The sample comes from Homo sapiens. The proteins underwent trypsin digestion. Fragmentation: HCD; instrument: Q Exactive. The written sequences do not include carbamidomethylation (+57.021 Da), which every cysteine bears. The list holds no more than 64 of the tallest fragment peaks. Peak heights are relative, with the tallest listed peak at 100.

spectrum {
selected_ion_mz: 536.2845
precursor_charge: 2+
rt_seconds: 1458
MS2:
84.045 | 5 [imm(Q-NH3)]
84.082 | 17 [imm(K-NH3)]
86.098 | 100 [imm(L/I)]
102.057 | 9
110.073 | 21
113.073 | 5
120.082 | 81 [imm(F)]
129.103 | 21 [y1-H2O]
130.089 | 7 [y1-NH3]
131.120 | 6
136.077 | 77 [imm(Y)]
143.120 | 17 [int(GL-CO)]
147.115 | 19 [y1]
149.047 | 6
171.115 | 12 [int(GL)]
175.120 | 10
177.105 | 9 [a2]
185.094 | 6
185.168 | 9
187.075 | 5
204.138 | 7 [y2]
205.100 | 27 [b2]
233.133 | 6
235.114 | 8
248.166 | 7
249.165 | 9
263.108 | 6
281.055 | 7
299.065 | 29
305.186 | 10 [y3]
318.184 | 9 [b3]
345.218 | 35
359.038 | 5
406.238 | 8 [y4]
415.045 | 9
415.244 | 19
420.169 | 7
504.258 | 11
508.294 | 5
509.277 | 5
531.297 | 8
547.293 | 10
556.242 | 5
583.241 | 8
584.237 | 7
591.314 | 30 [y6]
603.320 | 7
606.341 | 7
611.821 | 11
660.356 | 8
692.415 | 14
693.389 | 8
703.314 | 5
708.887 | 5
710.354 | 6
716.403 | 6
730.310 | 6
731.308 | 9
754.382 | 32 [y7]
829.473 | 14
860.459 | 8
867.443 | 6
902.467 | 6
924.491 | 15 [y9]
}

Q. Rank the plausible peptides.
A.
1) FGLYGQTTGK [near certain]

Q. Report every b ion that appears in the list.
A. b2 and b3.

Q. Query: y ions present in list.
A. y1, y2, y3, y4, y6, y7 and y9.